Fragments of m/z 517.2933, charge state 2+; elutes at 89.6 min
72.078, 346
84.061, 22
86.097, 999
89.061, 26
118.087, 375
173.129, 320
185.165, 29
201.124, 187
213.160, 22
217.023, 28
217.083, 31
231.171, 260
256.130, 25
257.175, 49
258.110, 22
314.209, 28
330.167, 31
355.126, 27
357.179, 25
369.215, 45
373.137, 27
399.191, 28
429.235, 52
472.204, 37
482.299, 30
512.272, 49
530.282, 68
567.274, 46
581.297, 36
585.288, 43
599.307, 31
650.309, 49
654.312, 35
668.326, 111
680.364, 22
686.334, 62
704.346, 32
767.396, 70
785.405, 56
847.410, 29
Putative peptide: SLLDTSSVLV
Conf.: 99%
Runners-up: n/a
PTMs: none; Molecular formula: C45H80N10O17; Monoisotopic mass: 1032.5703 Da; Bonds covered: 7 of 9; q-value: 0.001; Source protein: 3-hydroxy-3-methylglutaryl-coenzyme A reductase (HMGCR, P04035); Taxon: Homo sapiens; Order taken from the database: S1-L2
Marked peaks: {"86.097": "L/I immonium", "118.087": "y1", "173.129": "a2", "201.124": "b2", "213.160": "y2-H2O", "217.083": "internal DT", "231.171": "y2", "314.209": "b3", "330.167": "internal LDT", "429.235": "b4", "512.272": "b5-H2O", "530.282": "b5", "599.307": "b6-H2O", "686.334": "b7-H2O", "704.346": "b7", "785.405": "b8-H2O"}

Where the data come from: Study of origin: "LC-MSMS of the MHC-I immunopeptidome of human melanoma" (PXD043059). Origin (species): Homo sapiens. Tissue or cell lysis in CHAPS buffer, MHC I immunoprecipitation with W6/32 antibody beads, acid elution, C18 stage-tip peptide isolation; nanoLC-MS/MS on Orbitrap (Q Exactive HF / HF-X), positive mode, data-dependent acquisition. These are peptides measured without any protease digest.